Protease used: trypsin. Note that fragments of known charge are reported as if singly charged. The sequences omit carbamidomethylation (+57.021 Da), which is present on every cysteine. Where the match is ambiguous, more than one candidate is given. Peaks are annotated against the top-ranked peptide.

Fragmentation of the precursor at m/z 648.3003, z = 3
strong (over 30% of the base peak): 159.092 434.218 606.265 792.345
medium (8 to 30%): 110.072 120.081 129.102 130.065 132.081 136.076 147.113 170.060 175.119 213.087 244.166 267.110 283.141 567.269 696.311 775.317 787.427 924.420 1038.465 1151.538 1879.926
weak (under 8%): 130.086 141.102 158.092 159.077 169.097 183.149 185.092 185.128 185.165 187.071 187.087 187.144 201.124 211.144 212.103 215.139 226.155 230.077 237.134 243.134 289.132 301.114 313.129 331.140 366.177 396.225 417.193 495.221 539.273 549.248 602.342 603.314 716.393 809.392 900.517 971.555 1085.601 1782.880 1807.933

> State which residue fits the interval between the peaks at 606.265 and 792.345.
A difference of 186.080 is observed; it matches tryptophan (W), residue mass 186.079.

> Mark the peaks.
| m/z | ion |
|---|---|
| 175.119 | y_1+ +R |
| 434.218 | y_3+ +QM |
| 549.248 | y_4+ +D |
| 606.265 | y_5+ +G |
| 792.345 | y_6+ +W |
| 331.140 | b_3+ +GSW |
| 567.269 | b_5+ +VH |
| 696.311 | b_6+ +E |
| 809.392 | b_7+ +L |
| 924.420 | b_8+ +D |
| 1038.465 | b_9+ +N |
| 1151.538 | b_10+ +L |
| 158.092 | y_1-NH3+ |
| 289.132 | y_2-NH3+ |
| 417.193 | y_3-NH3+ |
| 775.317 | y_6-NH3+ |
| 313.129 | b_3-H2O+ |
| 539.273 | a_5+ |
| 215.139 | int(EL-CO) |
| 230.077 | int(DN) |
| 237.134 | int(VH) |
| 243.134 | int(EL) |
| 267.110 | int(HE) |
| 301.114 | int(GDQ) |
| 366.177 | int(VHE) |
| 495.221 | int(HELD) |
| 110.072 | immonium H |
| 159.092 | immonium W |

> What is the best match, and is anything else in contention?
GSWVHELDNLWGDQMR (0.99)